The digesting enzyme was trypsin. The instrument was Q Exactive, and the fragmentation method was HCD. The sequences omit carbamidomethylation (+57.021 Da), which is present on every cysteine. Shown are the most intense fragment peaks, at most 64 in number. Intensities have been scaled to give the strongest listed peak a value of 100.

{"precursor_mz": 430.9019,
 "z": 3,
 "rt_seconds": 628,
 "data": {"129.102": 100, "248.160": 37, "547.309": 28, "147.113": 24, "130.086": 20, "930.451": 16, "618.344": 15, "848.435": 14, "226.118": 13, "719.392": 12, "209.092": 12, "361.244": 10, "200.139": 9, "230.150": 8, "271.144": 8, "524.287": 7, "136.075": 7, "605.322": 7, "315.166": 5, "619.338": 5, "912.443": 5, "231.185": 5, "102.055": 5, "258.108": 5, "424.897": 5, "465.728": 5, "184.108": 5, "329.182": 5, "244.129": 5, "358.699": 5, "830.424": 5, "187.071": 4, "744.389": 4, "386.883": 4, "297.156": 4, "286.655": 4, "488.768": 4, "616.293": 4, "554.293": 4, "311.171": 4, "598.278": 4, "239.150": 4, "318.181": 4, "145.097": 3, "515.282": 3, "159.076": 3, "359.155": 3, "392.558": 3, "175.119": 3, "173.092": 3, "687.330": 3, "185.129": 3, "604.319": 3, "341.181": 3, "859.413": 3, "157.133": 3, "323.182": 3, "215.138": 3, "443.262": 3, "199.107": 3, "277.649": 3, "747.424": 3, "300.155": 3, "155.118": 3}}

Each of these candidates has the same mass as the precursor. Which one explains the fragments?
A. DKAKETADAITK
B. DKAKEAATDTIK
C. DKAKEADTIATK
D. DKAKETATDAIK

Answer: A
Matching b and y ions: 17 for A, 12 for B, 11 for C and 12 for D.

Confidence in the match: 0.99
Annotation:
* 102.055 = immonium E
* 129.102 = y1-H2O
* 130.086 = y1-NH3
* 145.097 = int. TA-CO
* 147.113 = y1
* 157.133 = int. AI-CO
* 159.076 = int. AD-CO
* 173.092 = int. TA
* 185.129 = int. AI
* 187.071 = int. AD
* 200.139 = int. KA
* 215.138 = int. IT
* 226.118 = b2-H2O
* 230.150 = y2-H2O
* 244.129 = b2
* 248.160 = y2
* 258.108 = int. ADA
* 277.649 = b5-H2O^2
* 286.655 = b5^2
* 297.156 = b3-H2O
* 300.155 = int. DAI
* 311.171 = int. AKE-H2O
* 315.166 = b3
* 329.182 = int. AKE
* 359.155 = int. TADA
* 361.244 = y3
* 392.558 = y11^3
* 424.897 = precursor-H2O^3
* 443.262 = b4
* 465.728 = b9^2
* 488.768 = y9^2
* 515.282 = y10-H2O^2
* 524.287 = y10^2
* 547.309 = y5
* 554.293 = b5-H2O
* 618.344 = y6
* 719.392 = y7
* 744.389 = b7
* 830.424 = y8-H2O
* 848.435 = y8
* 859.413 = b8
* 912.443 = b9-H2O
* 930.451 = b9